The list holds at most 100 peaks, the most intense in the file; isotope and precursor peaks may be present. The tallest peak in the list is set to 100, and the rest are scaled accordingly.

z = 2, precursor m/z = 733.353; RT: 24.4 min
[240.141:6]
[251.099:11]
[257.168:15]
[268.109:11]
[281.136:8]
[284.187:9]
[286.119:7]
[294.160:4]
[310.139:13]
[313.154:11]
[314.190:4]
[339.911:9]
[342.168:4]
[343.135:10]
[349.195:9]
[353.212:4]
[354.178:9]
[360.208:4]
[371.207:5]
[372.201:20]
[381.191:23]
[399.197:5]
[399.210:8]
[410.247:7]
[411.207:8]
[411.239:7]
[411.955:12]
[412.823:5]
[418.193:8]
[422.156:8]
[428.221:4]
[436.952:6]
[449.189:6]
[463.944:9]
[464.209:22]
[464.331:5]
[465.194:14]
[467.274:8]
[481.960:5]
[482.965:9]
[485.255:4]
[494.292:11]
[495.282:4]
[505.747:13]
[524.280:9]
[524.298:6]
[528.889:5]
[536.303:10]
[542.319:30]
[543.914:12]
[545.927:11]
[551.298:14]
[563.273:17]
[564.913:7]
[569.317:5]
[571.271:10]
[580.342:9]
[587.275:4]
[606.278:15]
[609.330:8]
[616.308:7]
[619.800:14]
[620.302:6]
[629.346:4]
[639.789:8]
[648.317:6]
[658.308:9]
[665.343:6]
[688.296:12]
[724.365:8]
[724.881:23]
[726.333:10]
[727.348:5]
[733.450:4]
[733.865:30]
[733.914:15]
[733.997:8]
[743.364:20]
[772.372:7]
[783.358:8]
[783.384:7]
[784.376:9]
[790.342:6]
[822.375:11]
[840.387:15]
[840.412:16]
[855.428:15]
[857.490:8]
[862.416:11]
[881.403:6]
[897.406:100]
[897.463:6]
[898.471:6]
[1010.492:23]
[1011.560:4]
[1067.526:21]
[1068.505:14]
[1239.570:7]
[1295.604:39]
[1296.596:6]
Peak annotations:
| m/z | ion |
|---|---|
| 464.209 | y5 |
| 563.273 | y6 |
| 726.333 | y7 |
| 783.358 | y8 |
| 840.387 | y9 |
| 897.406 | y10 |
| 1010.492 | y11 |
| 505.747 | y11^2 |
| 1067.526 | y12 |
| 619.800 | y15^2 |
| 1295.604 | y16 |
| 399.197 | b6 |
| 569.317 | b8 |
| 381.191 | b6-H2O |
| 551.298 | b8-H2O |
| 665.343 | b10-H2O |
| 371.207 | a6 |
| 724.365 | precursor-H2O^2 |
| 620.302 | y15^2 iso1 |
| 1296.596 | y16 iso1 |
Top hit: GIGGGGGLGGGYVGGGHH
Estimated probability: 0.99
Modified residues: none; Calculated monoisotopic mass: 1464.6858 Da; Matched intensity: 33%; Cleavages seen: 10 of 17; Stretches of unproven order: G1-I2, G14-H18

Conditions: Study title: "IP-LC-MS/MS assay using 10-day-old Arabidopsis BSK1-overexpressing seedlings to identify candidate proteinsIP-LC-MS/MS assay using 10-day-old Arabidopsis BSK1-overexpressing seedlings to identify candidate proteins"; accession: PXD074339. Sample source (organism): Arabidopsis thaliana. enzyme=trypsin. Data were collected with CID fragmentation on timsTOF Pro.